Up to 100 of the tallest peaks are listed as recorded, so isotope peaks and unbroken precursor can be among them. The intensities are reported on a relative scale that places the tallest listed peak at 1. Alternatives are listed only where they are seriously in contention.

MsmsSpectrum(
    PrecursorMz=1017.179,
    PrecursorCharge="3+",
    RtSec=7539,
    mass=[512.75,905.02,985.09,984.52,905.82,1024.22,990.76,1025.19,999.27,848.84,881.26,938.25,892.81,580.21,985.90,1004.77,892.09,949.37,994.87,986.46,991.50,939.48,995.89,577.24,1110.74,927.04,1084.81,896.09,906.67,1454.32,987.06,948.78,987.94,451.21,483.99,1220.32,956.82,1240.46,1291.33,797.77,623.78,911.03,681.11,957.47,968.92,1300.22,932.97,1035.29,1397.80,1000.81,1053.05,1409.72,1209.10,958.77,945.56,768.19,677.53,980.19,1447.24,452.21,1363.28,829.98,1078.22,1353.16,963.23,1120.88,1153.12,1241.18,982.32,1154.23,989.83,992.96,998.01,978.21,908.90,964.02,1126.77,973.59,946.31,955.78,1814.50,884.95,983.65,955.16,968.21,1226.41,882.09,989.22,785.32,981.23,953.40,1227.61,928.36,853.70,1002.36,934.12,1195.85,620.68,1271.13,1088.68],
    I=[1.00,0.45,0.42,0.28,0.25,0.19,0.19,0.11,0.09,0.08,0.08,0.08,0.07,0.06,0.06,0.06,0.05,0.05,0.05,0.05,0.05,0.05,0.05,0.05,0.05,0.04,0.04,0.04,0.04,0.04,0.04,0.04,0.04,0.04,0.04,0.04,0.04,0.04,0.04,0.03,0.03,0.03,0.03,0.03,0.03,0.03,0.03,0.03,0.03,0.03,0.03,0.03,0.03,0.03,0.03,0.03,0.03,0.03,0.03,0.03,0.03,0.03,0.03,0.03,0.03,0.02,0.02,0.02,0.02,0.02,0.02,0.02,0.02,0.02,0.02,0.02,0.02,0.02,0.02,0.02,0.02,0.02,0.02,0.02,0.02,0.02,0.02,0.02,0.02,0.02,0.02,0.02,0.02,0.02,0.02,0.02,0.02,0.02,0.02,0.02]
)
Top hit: [TMTpro]-GAFTSLGSGDEQGGQLSEPPSYEK[TMTpro]
How sure: confident
Could also be: none
Chemical formula: C120[13C]14H207N29[15N]4O47; Bonds covered: 9 of 23; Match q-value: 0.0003; Protein's organism: Bacillus phage; Order not fixed by the main ion series: G1-T4, S8-G9, D10-Q15, S17-E18, P19-E23
Peak annotations:
451.21 → y1
512.75 → y6++
681.11 → b4
768.19 → b5
848.84 → b15++
881.26 → b6
882.09 → b6 isotope
905.02 → b16++
938.25 → b7
984.52 → y15++
1024.22 → y6
1084.81 → y18++
1240.46 → y8

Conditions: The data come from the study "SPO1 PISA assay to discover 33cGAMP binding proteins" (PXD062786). Taxon: Bacillus phage SPO1. Infected lysate plus ligand (200 µM) heated 48–58 °C; soluble fraction reduced, alkylated, precipitated, trypsin/LysC digested, TMTpro 16-plex labelled, pooled, high-pH fractionated (6); Orbitrap Eclipse with FAIMS, 180-min nanoLC, SPS-MS3 quantification. Sample conditions: material: phage-infected cell lysate; extract: soluble protein after heat treatment (PISA); multiplexed conditions: buffer control, 3′3′-cGAMP 200 µM, 3′3′-cGG 200 µM; heat gradient 48–58 °C. The protease used was trypsin. The peptide ions were fragmented by CID; the mass spectrometer was Orbitrap Eclipse. Fragment m/z values are accurate only to about 0.5.